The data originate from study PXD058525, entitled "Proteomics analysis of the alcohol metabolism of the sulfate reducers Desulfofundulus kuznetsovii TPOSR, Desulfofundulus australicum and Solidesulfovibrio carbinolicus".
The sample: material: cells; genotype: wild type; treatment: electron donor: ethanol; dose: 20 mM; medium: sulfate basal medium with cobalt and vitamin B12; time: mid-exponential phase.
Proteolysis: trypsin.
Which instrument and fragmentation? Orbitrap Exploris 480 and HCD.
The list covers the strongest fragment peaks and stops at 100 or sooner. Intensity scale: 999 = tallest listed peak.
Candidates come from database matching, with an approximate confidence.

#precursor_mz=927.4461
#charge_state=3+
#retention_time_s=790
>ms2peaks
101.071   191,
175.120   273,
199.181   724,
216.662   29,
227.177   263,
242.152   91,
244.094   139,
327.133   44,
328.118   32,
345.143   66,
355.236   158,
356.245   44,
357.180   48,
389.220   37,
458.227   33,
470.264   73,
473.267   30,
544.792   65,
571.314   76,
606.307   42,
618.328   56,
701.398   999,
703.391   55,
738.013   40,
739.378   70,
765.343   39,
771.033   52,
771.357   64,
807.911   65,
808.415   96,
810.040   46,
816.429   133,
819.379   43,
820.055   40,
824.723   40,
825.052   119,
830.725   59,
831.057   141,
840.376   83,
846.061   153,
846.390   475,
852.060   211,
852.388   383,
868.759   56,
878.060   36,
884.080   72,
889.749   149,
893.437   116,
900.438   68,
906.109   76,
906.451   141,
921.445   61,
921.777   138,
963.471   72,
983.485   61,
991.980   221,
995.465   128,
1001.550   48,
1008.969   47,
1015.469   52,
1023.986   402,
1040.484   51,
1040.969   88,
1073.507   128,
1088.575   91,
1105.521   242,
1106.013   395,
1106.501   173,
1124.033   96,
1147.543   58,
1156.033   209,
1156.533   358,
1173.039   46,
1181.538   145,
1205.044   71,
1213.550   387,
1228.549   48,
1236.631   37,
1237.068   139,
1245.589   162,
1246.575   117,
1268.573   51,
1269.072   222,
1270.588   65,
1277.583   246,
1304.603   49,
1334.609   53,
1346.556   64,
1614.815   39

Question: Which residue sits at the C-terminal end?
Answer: Arginine, R.

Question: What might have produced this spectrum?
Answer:
1) IIQDTYGGM[+15.9949]GNHGGGAFSGKDPSKVDR	0.99

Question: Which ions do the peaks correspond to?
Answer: 101.071 (immonium Q), 175.120 (y1+), 199.181 (a2+), 227.177 (b2+), 242.152 (internal-IQ), 244.094 (internal-QD), 327.133 (internal-QDT-H2O), 345.143 (internal-QDT), 355.236 (b3+), 357.180 (internal-IQD), 389.220 (y3+), 458.227 (internal-IQDT), 470.264 (b4+), 544.792 (y10++), 571.314 (b5+), 618.328 (y11++), 701.398 (y6+), 739.378 (y15++), 807.911 (y16++), 808.415 (y16++ iso1), 816.429 (y7+), 852.060 (y25+++), 852.388 (y25+++ iso1), 889.749 (y26+++), 893.437 (y18++), 906.109 (prec-CH4SO+++), 906.451 (prec-CH4SO+++ iso1), 921.445 (prec-H2O+++), 921.777 (prec-NH3+++), 991.980 (y21-CH4SO++), 995.465 (b9+), 1001.550 (y9+), 1015.469 (y21-NH3++), 1023.986 (y21++), 1040.484 (b21++), 1088.575 (y10+), 1105.521 (y22++), 1124.033 (y23-CH4SO++), 1156.033 (y23++), 1156.533 (y23++ iso1), 1205.044 (y24-NH3++), 1213.550 (y24++), 1245.589 (y25-CH4SO++), 1268.573 (y25-H2O++), 1269.072 (y25-NH3++), 1277.583 (y25++), 1614.815 (y16+)